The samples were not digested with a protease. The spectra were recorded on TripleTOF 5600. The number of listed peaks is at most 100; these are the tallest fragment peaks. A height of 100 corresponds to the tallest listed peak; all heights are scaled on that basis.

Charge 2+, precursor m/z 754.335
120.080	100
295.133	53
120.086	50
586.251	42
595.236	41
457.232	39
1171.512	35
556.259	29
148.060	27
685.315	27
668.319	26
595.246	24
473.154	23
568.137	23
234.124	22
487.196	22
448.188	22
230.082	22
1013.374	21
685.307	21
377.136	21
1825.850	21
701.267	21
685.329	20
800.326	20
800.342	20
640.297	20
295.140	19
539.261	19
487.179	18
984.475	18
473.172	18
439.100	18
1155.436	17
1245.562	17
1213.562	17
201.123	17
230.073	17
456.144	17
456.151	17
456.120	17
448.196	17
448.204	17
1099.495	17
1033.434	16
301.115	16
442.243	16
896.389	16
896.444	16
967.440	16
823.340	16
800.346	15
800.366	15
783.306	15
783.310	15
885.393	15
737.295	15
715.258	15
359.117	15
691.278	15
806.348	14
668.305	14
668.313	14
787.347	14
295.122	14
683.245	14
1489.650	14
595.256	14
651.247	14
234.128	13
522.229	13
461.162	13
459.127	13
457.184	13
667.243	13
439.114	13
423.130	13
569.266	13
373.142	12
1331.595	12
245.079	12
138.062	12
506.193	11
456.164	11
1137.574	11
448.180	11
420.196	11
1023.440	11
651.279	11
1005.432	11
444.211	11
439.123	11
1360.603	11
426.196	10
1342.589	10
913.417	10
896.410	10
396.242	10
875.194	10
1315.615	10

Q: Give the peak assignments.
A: {"148.060": "y1 +E", "295.133": "y2 +F", "595.236": "y5 +ADN", "823.340": "y7 +DI", "442.243": "b4", "556.259": "b5 +N", "685.315": "b6 +E", "800.342": "b7 +D", "913.417": "b8 +I", "984.475": "b9 +A", "1099.495": "b10 +D", "1213.562": "b11 +N", "1360.603": "b12 +F", "506.193": "y4-H2O", "691.278": "y6-NH3", "806.348": "y7-NH3", "539.261": "b5-NH3", "668.305": "b6-NH3", "783.310": "b7-NH3", "896.410": "b8-NH3", "967.440": "b9-NH3", "1342.589": "b12-H2O", "301.115": "int ADN", "359.117": "int NED", "448.180": "int ADNF", "120.080": "imm(F)"}

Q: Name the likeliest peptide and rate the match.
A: VDINNEDIADNFE
How sure: 0.99

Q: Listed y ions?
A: y1, y2, y5 and y7.